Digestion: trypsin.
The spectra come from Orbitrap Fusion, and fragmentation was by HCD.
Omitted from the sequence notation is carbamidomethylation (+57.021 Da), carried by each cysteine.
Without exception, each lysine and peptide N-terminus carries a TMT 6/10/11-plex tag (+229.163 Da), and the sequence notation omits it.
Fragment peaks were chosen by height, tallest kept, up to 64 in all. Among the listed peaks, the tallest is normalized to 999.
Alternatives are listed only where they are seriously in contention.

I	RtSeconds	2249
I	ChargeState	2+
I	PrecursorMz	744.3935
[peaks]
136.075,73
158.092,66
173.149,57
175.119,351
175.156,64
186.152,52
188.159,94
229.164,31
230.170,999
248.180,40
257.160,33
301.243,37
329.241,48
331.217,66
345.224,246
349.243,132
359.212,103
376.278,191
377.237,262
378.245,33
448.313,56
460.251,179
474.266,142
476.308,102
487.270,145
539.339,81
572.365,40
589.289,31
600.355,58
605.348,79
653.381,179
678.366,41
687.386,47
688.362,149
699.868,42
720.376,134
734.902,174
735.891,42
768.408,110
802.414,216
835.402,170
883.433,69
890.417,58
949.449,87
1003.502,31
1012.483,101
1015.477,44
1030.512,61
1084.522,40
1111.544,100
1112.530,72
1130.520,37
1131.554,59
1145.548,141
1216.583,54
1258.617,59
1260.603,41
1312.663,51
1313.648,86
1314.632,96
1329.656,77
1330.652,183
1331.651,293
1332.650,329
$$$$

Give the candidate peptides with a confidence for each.
FVEDDNYK
Probability correct: 99%
Not ruled out: n/a

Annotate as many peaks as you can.
y1 (376.278), y2 (539.339), y3 (653.381), y4 (768.408), y5 (883.433), y6 (1012.483), y7 (1111.544), b1 (377.237), b2 (476.308), b3 (605.348), b4 (720.376), b5 (835.402), b6 (949.449), a1 (349.243), a2 (448.313), prec-NH3²⁺ (735.891), immonium Y (136.075), intact tag (230.170)

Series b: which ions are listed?
b1, b2, b3, b4, b5 and b6.

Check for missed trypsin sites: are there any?
There are none.